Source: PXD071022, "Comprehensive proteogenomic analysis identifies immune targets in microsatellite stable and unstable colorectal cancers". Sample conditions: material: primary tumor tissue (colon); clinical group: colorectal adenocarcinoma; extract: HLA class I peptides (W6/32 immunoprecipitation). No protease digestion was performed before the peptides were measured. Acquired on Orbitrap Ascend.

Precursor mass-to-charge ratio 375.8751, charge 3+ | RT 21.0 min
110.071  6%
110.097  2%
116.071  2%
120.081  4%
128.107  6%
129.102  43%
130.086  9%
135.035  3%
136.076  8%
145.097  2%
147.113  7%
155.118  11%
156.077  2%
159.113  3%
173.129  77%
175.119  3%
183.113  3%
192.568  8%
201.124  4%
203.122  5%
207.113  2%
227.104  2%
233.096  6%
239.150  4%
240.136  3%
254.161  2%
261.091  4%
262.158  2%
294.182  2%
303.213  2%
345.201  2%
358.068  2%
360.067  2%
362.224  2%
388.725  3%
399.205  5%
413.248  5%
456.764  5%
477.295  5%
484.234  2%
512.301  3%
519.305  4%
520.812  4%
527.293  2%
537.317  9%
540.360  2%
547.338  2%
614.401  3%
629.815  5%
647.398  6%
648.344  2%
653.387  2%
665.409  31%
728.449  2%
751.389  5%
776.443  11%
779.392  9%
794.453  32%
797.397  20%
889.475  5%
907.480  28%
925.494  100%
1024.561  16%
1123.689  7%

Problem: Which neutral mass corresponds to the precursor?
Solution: Multiplying (m/z − 1.00728) by 3 gives a neutral mass of 1124.603 Da.

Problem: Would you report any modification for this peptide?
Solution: The answer is no.

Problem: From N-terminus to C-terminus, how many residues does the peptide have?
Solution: A total of 9 residues.

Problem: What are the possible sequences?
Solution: TVMEKRSFK (confidence 99%)

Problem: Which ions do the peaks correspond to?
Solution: F immonium = 120.08, y1-H2O+ = 129.10, y1-NH3+ = 130.09, y1+ = 147.11, a2+ = 173.13, b2-H2O+ = 183.11, b2+ = 201.12, internal-ME-CO = 233.10, internal-ME = 261.09, y2+ = 294.18, y6-H2O++ = 388.73, y4-H2O+ = 519.31, y4+ = 537.32, y5-H2O+ = 647.40, y5+ = 665.41, y6-H2O+ = 776.44, y6+ = 794.45, y7-H2O+ = 907.48, y7+ = 925.49, y8+ = 1024.56

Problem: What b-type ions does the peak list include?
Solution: b2.

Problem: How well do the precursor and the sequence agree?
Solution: The calculated value is m/z 375.8743, and the resulting error is +2.0 ppm.

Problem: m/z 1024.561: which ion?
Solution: Peak m/z 1024.561 -> y8+: the last 8 residues (VMEKRSFK), charge 1+.